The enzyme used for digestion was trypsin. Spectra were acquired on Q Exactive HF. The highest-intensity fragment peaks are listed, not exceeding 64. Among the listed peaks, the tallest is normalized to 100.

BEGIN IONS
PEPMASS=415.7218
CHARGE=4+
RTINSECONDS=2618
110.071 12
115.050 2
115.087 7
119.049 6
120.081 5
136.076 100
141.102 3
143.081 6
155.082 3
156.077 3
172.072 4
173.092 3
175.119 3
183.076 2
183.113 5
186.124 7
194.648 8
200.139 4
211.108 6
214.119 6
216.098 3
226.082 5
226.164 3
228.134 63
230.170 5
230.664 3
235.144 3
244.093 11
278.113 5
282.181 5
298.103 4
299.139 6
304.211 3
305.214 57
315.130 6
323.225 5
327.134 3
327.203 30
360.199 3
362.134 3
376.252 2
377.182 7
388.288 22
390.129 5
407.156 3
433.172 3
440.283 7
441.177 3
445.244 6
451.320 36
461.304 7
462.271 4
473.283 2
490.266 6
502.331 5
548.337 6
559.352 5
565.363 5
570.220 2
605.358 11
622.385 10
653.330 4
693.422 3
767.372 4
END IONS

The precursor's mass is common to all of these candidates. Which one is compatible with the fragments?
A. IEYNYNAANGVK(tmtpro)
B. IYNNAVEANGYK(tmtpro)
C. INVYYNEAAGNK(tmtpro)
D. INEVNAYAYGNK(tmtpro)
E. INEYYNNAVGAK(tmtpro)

Answer: C, INVYYNEAAGNK(tmtpro). Matched b and y ion counts: 3 for A, 2 for B, 10 for C, 5 for D and 3 for E.

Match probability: 0.99
Marked peaks: 115.09 [internal AA-CO], 136.08 [Imm-Y], 143.08 [internal AA], 172.07 [internal GN], 186.12 [internal NV-CO], 200.14 [a_2], 211.11 [b_2-NH3], 214.12 [internal NV], 216.10 [internal NE-CO], 226.08 [internal NE-H2O], 226.16 [y_1++], 228.13 [b_2], 244.09 [internal NE], 278.11 [internal YN], 299.14 [internal YY-CO], 305.21 [whole tag], 315.13 [internal NEA], 327.13 [internal YY], 327.20 [b_3], 377.18 [internal NVY], 407.16 [internal YNE], 441.18 [internal YYN], 451.32 [y_1], 462.27 [a_4], 490.27 [b_4], 548.34 [y_2-NH3], 565.36 [y_2], 570.22 [internal YYNE], 605.36 [y_3-NH3], 622.39 [y_3], 653.33 [b_5], 693.42 [y_4], 767.37 [b_6]